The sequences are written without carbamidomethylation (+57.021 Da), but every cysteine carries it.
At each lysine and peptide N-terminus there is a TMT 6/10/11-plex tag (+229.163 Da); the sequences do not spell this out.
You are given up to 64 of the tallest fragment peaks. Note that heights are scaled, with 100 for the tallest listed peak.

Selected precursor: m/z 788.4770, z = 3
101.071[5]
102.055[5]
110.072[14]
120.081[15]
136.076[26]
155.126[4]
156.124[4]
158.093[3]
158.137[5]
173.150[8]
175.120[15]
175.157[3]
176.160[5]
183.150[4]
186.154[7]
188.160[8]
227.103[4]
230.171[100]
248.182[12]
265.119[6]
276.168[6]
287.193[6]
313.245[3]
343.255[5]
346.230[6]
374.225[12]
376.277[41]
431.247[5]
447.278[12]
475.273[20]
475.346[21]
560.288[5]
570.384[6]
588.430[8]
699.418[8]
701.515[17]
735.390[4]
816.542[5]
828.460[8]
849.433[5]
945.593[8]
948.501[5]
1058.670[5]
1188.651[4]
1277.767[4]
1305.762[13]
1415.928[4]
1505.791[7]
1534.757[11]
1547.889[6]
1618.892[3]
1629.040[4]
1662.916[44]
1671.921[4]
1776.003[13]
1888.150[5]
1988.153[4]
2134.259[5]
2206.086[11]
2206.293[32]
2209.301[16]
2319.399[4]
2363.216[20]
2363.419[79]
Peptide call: GSTPYGGVKLEDLIVK (prob. 99%)
Modified residues: only the fixed ones | Formula: C100[13C]12H186N21[15N]3O30 | Precursor mass error: +0.5 ppm | Share of listed intensity explained: 62% | Cleavages seen: 13 of 15 | Protein match: Acetyl-CoA acetyltransferase, mitochondrial (ACAT1, P24752) | Location: 166-181 | Species: Homo sapiens | Neutral mass: 2362.409 Da
Peak assignments:
101.071[5] = ?
102.055[5] = imm. E
110.072[14] = ?
120.081[15] = ?
136.076[26] = imm. Y
155.126[4] = ?
156.124[4] = ?
158.093[3] = ?
158.137[5] = ?
173.150[8] = ?
175.120[15] = ?
175.157[3] = ?
176.160[5] = ?
183.150[4] = ?
186.154[7] = ?
188.160[8] = ?
227.103[4] = ?
230.171[100] = cleaved tag
248.182[12] = ?
265.119[6] = ?
276.168[6] = ?
287.193[6] = b1
313.245[3] = ?
343.255[5] = ?
346.230[6] = a2
374.225[12] = b2
376.277[41] = y1
431.247[5] = ?
447.278[12] = a3
475.273[20] = b3
475.346[21] = y2
560.288[5] = ?
570.384[6] = ?
588.430[8] = y3
699.418[8] = ?
701.515[17] = y4
735.390[4] = b5
816.542[5] = y5
828.460[8] = ?
849.433[5] = b7
945.593[8] = y6
948.501[5] = b8
1058.670[5] = y7
1188.651[4] = ?
1277.767[4] = a9
1305.762[13] = b9
1415.928[4] = y8
1505.791[7] = ?
1534.757[11] = ?
1547.889[6] = b11
1618.892[3] = ?
1629.040[4] = y11
1662.916[44] = b12
1671.921[4] = ?
1776.003[13] = b13
1888.150[5] = ?
1988.153[4] = b15
2134.259[5] = ?
2206.086[11] = ?
2206.293[32] = ?
2209.301[16] = ?
2319.399[4] = ?
2363.216[20] = ?
2363.419[79] = parent

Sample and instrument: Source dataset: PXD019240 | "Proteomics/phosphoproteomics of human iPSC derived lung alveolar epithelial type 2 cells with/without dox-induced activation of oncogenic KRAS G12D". Organism of origin: Homo sapiens. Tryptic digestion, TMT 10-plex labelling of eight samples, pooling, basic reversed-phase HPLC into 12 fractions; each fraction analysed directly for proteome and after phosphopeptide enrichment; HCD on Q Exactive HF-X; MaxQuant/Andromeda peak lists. The sample: strain: iPSC line with NKX2-1 GFP and SFTPC tdTomato reporters; material: iPSC-derived alveolar epithelial type 2 cells; genotype: doxycycline-inducible KRAS G12D in AAVS1; extract: whole proteome; tmt mix: doxycycline vs vehicle. Peptides were produced with trypsin as the protease. Mass spectrometer: Q Exactive HF-X. Fragment m/z values are singly charged equivalents where a charge could be assigned, and as recorded otherwise.